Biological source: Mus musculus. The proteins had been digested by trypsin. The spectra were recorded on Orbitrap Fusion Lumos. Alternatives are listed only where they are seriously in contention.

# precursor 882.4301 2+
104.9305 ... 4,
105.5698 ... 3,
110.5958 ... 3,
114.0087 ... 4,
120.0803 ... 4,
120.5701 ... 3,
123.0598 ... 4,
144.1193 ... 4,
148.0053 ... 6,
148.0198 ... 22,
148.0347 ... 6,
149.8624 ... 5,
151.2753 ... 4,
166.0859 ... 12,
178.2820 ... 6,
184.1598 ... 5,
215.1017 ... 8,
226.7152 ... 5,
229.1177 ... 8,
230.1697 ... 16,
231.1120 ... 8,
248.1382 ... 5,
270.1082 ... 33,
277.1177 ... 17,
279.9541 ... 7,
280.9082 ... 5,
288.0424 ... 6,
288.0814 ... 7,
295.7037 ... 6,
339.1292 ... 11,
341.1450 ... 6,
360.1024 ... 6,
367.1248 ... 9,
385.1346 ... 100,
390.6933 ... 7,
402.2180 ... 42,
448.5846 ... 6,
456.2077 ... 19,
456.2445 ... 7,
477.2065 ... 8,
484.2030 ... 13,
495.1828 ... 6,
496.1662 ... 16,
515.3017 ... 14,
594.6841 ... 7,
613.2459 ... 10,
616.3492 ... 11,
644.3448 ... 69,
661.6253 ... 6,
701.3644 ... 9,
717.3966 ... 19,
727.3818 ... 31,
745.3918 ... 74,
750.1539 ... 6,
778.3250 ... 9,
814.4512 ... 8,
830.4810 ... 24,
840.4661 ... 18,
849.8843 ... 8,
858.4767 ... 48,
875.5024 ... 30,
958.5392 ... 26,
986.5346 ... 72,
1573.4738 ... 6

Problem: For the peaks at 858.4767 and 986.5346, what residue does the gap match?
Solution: The gap equals 128.0579 and corresponds to glutamine (Q), which has a residue mass of 128.0586.

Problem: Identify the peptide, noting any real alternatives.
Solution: [+229.1629]-GDLETLQPGDDVEF
Match confidence: 99%

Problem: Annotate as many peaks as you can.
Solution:
166.0859 → y1
778.3250 → y7
402.2180 → b2
515.3017 → b3
644.3448 → b4
745.3918 → b5
858.4767 → b6
986.5346 → b7
277.1177 → y2-H2O
727.3818 → b5-H2O
840.4661 → b6-H2O
616.3492 → a4
717.3966 → a5
830.4810 → a6
958.5392 → a7
215.1017 → internal DV
229.1177 → internal DL
270.1082 → internal PGD
288.0814 → internal GDD
385.1346 → internal PGDD
484.2030 → internal PGDDV
613.2459 → internal PGDDVE
120.0803 → immonium F
230.1697 → intact tag

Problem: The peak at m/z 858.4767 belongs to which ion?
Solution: For m/z 858.4767, the assignment is b6: the first 6 residues (GDLETL), charge 1+.